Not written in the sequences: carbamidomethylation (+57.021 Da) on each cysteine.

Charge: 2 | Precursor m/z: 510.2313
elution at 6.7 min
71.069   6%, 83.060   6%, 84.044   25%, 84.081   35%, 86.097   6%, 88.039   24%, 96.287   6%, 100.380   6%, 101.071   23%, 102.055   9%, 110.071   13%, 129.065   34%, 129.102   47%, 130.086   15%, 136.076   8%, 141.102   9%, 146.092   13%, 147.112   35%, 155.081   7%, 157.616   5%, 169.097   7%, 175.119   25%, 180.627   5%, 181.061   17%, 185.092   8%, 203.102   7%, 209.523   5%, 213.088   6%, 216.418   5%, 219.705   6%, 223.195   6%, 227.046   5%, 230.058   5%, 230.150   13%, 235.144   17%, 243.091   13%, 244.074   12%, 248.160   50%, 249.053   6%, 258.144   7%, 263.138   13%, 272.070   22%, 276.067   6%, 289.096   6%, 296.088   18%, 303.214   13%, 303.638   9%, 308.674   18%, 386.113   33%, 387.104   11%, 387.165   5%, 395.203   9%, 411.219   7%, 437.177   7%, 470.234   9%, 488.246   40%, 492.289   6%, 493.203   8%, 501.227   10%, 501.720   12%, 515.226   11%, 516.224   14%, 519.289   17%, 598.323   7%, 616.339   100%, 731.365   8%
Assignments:
ion	m/z
y1 +K	147.112
y2 +R	303.214
y4 +SE	519.289
y5 +P	616.339
y5++	308.674
y6 +D	731.365
b2 +QC	289.096
b7++	437.177
y1-H2O	129.102
y1-NH3	130.086
y5-H2O	598.323
b2-NH3	272.070
b3-H2O	386.113
a1	101.071
precursor-H2O++	501.227
precursor-NH3++	501.720
internal-PSER	470.234
immonium E-H2O	84.044
immonium K-NH3	84.081
immonium D	88.039
immonium E	102.055
Top candidate: QCDPSERK [almost certain]
Mods: only the fixed ones | Formula: C39H66N14O16S | Calculated monoisotopic mass: 1018.4502 Da | Precursor error: -2.1 ppm | Intensity explained: 49% | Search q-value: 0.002 | Precursor neutral mass: 1018.448 Da | Order not shown by the fragments: Q1-C2, S5-E6

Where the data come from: The study's record names Caenorhabditis elegans and Homo sapiens. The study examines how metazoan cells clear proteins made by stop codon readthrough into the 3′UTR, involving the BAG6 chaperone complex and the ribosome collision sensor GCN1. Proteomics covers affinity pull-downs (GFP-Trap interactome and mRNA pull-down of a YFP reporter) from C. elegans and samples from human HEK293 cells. Digested with trypsin. How were the spectra acquired? On Q Exactive HF, using HCD.